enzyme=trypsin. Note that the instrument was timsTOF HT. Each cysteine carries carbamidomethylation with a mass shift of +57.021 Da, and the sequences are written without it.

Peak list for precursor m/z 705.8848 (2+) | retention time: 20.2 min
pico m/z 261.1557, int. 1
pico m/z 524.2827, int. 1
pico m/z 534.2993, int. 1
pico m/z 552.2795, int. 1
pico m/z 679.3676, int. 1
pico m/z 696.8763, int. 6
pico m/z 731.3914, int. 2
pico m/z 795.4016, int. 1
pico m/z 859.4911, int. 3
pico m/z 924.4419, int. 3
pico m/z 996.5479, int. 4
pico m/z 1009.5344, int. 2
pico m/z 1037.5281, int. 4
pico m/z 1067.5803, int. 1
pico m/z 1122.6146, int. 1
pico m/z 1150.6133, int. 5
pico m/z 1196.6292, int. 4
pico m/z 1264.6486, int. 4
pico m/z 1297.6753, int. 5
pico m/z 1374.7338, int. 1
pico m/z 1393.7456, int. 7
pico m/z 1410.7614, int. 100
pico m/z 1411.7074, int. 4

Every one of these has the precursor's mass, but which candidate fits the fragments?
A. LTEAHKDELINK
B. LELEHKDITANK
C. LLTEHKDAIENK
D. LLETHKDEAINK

A, LTEAHKDELINK. The b and y ion matches total 14 for A, 4 for B, 4 for C and 5 for D.

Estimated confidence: very high, 99%
Annotated peaks:
  261.1557 y2 +NK
  731.3914 y6
  859.4911 y7 +K
  996.5479 y8 +H
  1067.5803 y9 +A
  534.2993 y9²⁺
  1196.6292 y10 +E
  1297.6753 y11 +T
  552.2795 b5
  795.4016 b7 +KD
  924.4419 b8 +E
  1037.5281 b9 +L
  1150.6133 b10 +I
  1264.6486 b11 +N
  524.2827 a5
  1009.5344 a9
  1122.6146 a10
  696.8763 prec-H2O²⁺
  1410.7614 prec